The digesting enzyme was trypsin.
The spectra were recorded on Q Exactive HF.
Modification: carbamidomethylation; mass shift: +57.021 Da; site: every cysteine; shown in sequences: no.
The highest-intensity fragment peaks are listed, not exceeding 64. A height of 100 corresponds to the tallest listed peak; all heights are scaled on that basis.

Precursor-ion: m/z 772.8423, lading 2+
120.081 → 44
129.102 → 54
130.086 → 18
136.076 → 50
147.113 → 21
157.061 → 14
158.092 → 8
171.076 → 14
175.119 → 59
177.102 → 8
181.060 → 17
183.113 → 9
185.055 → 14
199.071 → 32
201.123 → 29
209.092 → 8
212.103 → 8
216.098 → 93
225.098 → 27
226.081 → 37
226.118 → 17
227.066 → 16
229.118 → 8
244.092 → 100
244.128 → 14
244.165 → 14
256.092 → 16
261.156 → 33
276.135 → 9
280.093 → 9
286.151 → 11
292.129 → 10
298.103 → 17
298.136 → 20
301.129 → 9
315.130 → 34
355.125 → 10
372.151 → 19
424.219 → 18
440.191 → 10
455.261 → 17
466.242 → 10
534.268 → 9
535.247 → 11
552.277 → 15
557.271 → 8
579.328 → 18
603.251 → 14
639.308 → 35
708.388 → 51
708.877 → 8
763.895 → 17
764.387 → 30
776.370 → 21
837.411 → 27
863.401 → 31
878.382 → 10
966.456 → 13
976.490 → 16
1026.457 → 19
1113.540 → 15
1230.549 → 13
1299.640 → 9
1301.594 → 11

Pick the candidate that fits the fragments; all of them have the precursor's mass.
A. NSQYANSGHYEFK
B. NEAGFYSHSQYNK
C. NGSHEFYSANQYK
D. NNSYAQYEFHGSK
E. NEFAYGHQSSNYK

Chosen: B (NEAGFYSHSQYNK).

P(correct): 0.99
Ion assignments:
147.113 → y1
261.156 → y2
424.219 → y3
552.277 → y4
639.308 → y5
776.370 → y6
863.401 → y7
1026.457 → y8
1230.549 → y10
1301.594 → y11
244.092 → b2
315.130 → b3
372.151 → b4
129.102 → y1-H2O
130.086 → y1-NH3
244.128 → y2-NH3
534.268 → y4-H2O
535.247 → y4-NH3
226.081 → b2-H2O
227.066 → b2-NH3
298.103 → b3-NH3
355.125 → b4-NH3
216.098 → a2
225.098 → SH internal
276.135 → AGF internal
292.129 → QY internal
440.191 → SHSQ internal
120.081 → immonium F
136.076 → immonium Y
Probably mixed in: EVSVHREEIYQR [z=2] - y1 175.119, b2 229.118, y3 466.242, y4 579.328, y6 837.411, b8 966.456